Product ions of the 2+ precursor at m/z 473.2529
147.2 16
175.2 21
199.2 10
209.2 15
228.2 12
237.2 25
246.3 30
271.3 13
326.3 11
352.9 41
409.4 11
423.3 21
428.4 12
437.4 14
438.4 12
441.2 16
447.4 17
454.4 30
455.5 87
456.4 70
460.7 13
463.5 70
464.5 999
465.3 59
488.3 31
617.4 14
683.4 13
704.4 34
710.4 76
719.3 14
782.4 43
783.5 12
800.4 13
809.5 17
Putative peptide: QLSENQVK
Probability: 99%
Modifications: none
Molecular formula: C39H68N12O15
Error: -1.5 ppm
Explained intensity: 64%
Backbone bonds with an ion: 4 of 7
Neutral mass: 944.491 Da
Ion assignments: 464.5 [parent-H2O^2] | 782.4 [b7-NH3] | 352.9 [y6^2] | 704.4 [y6] | 488.3 [y4] | 246.3 [y2] | 147.2 [y1] | 783.5 [b7-NH3+i]

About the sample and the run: The sample under study is from Magallana gigas. Recorded for this sample: material: gill mitochondria; extract: phosphoprotein-enriched mitochondrial proteins. Enzyme used for proteolysis: trypsin. MS2 resolution: low (0.5 m/z tolerance).